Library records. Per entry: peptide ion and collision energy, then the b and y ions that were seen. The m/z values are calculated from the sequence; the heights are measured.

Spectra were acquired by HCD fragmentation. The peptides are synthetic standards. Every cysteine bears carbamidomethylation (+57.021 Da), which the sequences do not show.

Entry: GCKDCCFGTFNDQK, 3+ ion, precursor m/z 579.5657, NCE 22
• peak_mz:1116.478, intensity:1, annotation:y9
• peak_mz:1086.380, intensity:3, annotation:b9
• peak_mz:985.332, intensity:6, annotation:b8
• peak_mz:956.447, intensity:19, annotation:y8
• peak_mz:928.311, intensity:11, annotation:b7
• peak_mz:809.379, intensity:100, annotation:y7
• peak_mz:795.792, intensity:1, annotation:b13++
• peak_mz:781.243, intensity:25, annotation:b6
• peak_mz:760.319, intensity:33, annotation:y12++
• peak_mz:752.357, intensity:40, annotation:y6
• peak_mz:731.763, intensity:6, annotation:b12++
• peak_mz:696.271, intensity:3, annotation:y11++
• peak_mz:674.249, intensity:1, annotation:b11++
• peak_mz:651.310, intensity:55, annotation:y5
• peak_mz:638.758, intensity:2, annotation:y10++
• peak_mz:621.212, intensity:11, annotation:b5
• peak_mz:617.228, intensity:3, annotation:b10++
• peak_mz:558.743, intensity:7, annotation:y9++
• peak_mz:543.694, intensity:15, annotation:b9++
• peak_mz:504.241, intensity:24, annotation:y4
• peak_mz:493.170, intensity:14, annotation:b8++
• peak_mz:478.727, intensity:10, annotation:y8++
• peak_mz:464.659, intensity:36, annotation:b7++
• peak_mz:461.181, intensity:5, annotation:b4
• peak_mz:405.193, intensity:5, annotation:y7++
• peak_mz:391.125, intensity:30, annotation:b6++
• peak_mz:390.198, intensity:6, annotation:y3
• peak_mz:376.682, intensity:12, annotation:y6++
• peak_mz:326.158, intensity:8, annotation:y5++
• peak_mz:311.110, intensity:4, annotation:b5++
• peak_mz:275.171, intensity:20, annotation:y2
• peak_mz:218.059, intensity:15, annotation:b2
• peak_mz:147.113, intensity:6, annotation:y1

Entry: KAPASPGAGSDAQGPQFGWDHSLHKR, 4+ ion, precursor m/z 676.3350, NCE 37
• peak_mz:1564.777, intensity:3, annotation:y13
• peak_mz:1507.755, intensity:3, annotation:y12
• peak_mz:1410.703, intensity:5, annotation:y11
• peak_mz:1282.644, intensity:31, annotation:y10
• peak_mz:1264.607, intensity:3, annotation:b25++
• peak_mz:1195.570, intensity:2, annotation:b14
• peak_mz:1138.549, intensity:6, annotation:b13
• peak_mz:1135.576, intensity:54, annotation:y9
• peak_mz:1078.554, intensity:17, annotation:y8
• peak_mz:1047.499, intensity:2, annotation:y19++
• peak_mz:1011.980, intensity:6, annotation:y18++
• peak_mz:1010.490, intensity:17, annotation:b12
• peak_mz:983.469, intensity:4, annotation:y17++
• peak_mz:939.953, intensity:7, annotation:y16++
• peak_mz:939.453, intensity:38, annotation:b11
• peak_mz:892.475, intensity:34, annotation:y7
• peak_mz:882.440, intensity:19, annotation:y15++
• peak_mz:846.921, intensity:7, annotation:y14++
• peak_mz:843.407, intensity:3, annotation:b25+++
• peak_mz:824.426, intensity:9, annotation:b10
• peak_mz:782.892, intensity:100, annotation:y13++
• peak_mz:777.448, intensity:89, annotation:y6
• peak_mz:754.381, intensity:63, annotation:y12++
• peak_mz:737.394, intensity:25, annotation:b9
• peak_mz:710.844, intensity:2, annotation:b16++
• peak_mz:705.855, intensity:10, annotation:y11++
• peak_mz:680.373, intensity:28, annotation:b8
• peak_mz:641.826, intensity:64, annotation:y10++
• peak_mz:640.389, intensity:49, annotation:y5
• peak_mz:609.336, intensity:44, annotation:b7
• peak_mz:569.778, intensity:4, annotation:b13++
• peak_mz:568.291, intensity:41, annotation:y9++
• peak_mz:553.357, intensity:20, annotation:y4
• peak_mz:539.781, intensity:9, annotation:y8++
• peak_mz:522.264, intensity:3, annotation:y13+++
• peak_mz:505.749, intensity:5, annotation:b12++
• peak_mz:503.257, intensity:12, annotation:y12+++
• peak_mz:470.230, intensity:9, annotation:b11++
• peak_mz:455.261, intensity:38, annotation:b5
• peak_mz:446.741, intensity:8, annotation:y7++
• peak_mz:440.273, intensity:37, annotation:y3
• peak_mz:412.717, intensity:3, annotation:b10++
• peak_mz:389.228, intensity:28, annotation:y6++
• peak_mz:369.201, intensity:5, annotation:b9++
• peak_mz:368.229, intensity:10, annotation:b4
• peak_mz:360.190, intensity:2, annotation:y8+++
• peak_mz:340.690, intensity:8, annotation:b8++
• peak_mz:320.698, intensity:2, annotation:y5++
• peak_mz:305.171, intensity:8, annotation:b7++
• peak_mz:303.214, intensity:25, annotation:y2
• peak_mz:297.192, intensity:2, annotation:b3
• peak_mz:276.661, intensity:2, annotation:b6++
• peak_mz:228.134, intensity:2, annotation:b5++
• peak_mz:200.139, intensity:16, annotation:b2
• peak_mz:175.119, intensity:61, annotation:y1

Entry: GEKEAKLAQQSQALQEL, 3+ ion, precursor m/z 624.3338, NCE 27
• peak_mz:1482.791, intensity:1, annotation:b14
• peak_mz:1369.707, intensity:2, annotation:b13
• peak_mz:1298.670, intensity:2, annotation:b12
• peak_mz:1170.611, intensity:2, annotation:b11
• peak_mz:1083.579, intensity:3, annotation:b10
• peak_mz:955.521, intensity:4, annotation:b9
• peak_mz:870.450, intensity:13, annotation:b16++
• peak_mz:827.462, intensity:6, annotation:b8
• peak_mz:805.928, intensity:33, annotation:b15++
• peak_mz:788.415, intensity:2, annotation:y7
• peak_mz:756.425, intensity:5, annotation:b7
• peak_mz:741.899, intensity:47, annotation:b14++
• peak_mz:685.357, intensity:100, annotation:b13++
• peak_mz:649.839, intensity:27, annotation:b12++
• peak_mz:643.341, intensity:5, annotation:b6
• peak_mz:585.809, intensity:5, annotation:b11++
• peak_mz:573.324, intensity:1, annotation:y5
• peak_mz:542.293, intensity:3, annotation:b10++
• peak_mz:515.246, intensity:9, annotation:b5
• peak_mz:502.287, intensity:2, annotation:y4
• peak_mz:478.264, intensity:1, annotation:b9++
• peak_mz:444.209, intensity:4, annotation:b4
• peak_mz:414.235, intensity:1, annotation:b8++
• peak_mz:389.203, intensity:12, annotation:y3
• peak_mz:378.716, intensity:1, annotation:b7++
• peak_mz:315.166, intensity:3, annotation:b3
• peak_mz:261.145, intensity:23, annotation:y2
• peak_mz:187.071, intensity:3, annotation:b2
• peak_mz:132.102, intensity:38, annotation:y1

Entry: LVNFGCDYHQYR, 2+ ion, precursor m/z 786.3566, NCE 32
• peak_mz:1458.622, intensity:2, annotation:y11
• peak_mz:1397.594, intensity:1, annotation:b11
• peak_mz:1359.553, intensity:59, annotation:y10
• peak_mz:1245.511, intensity:42, annotation:y9
• peak_mz:1106.472, intensity:2, annotation:b9
• peak_mz:1098.442, intensity:100, annotation:y8
• peak_mz:1041.421, intensity:27, annotation:y7
• peak_mz:881.390, intensity:24, annotation:y6
• peak_mz:766.363, intensity:50, annotation:y5
• peak_mz:729.815, intensity:8, annotation:y11++
• peak_mz:680.280, intensity:29, annotation:y10++
• peak_mz:623.259, intensity:28, annotation:y9++
• peak_mz:603.300, intensity:34, annotation:y4
• peak_mz:549.725, intensity:21, annotation:y8++
• peak_mz:521.214, intensity:6, annotation:y7++
• peak_mz:474.271, intensity:2, annotation:b4
• peak_mz:466.241, intensity:29, annotation:y3
• peak_mz:338.182, intensity:21, annotation:y2
• peak_mz:327.203, intensity:37, annotation:b3
• peak_mz:213.160, intensity:41, annotation:b2
• peak_mz:175.119, intensity:21, annotation:y1

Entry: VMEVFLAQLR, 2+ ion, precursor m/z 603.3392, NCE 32
• peak_mz:1106.603, intensity:14, annotation:y9
• peak_mz:975.562, intensity:91, annotation:y8
• peak_mz:846.520, intensity:41, annotation:y7
• peak_mz:747.451, intensity:100, annotation:y6
• peak_mz:600.383, intensity:46, annotation:y5
• peak_mz:487.299, intensity:39, annotation:y4
• peak_mz:416.262, intensity:11, annotation:y3
• peak_mz:360.159, intensity:40, annotation:b3
• peak_mz:288.203, intensity:11, annotation:y2
• peak_mz:231.116, intensity:50, annotation:b2
• peak_mz:175.119, intensity:17, annotation:y1

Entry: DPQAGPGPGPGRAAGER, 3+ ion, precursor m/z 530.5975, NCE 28
• peak_mz:689.353, intensity:25, annotation:y15++
• peak_mz:625.323, intensity:75, annotation:y14++
• peak_mz:589.805, intensity:100, annotation:y13++
• peak_mz:561.294, intensity:47, annotation:y12++
• peak_mz:512.768, intensity:5, annotation:y11++
• peak_mz:503.257, intensity:1, annotation:y5
• peak_mz:484.257, intensity:9, annotation:y10++
• peak_mz:469.204, intensity:11, annotation:b5
• peak_mz:435.731, intensity:1, annotation:y9++
• peak_mz:432.220, intensity:1, annotation:y4
• peak_mz:412.183, intensity:17, annotation:b4
• peak_mz:407.220, intensity:1, annotation:y8++
• peak_mz:361.183, intensity:2, annotation:y3
• peak_mz:341.146, intensity:12, annotation:b3
• peak_mz:213.087, intensity:6, annotation:b2
• peak_mz:175.119, intensity:2, annotation:y1

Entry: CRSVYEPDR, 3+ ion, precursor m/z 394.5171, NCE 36
• peak_mz:666.303, intensity:21, annotation:b5
• peak_mz:516.241, intensity:6, annotation:y4
• peak_mz:503.239, intensity:46, annotation:b4
• peak_mz:404.171, intensity:36, annotation:b3
• peak_mz:387.199, intensity:71, annotation:y3
• peak_mz:317.139, intensity:7, annotation:b2
• peak_mz:290.146, intensity:14, annotation:y2
• peak_mz:194.103, intensity:5, annotation:y3++
• peak_mz:175.119, intensity:100, annotation:y1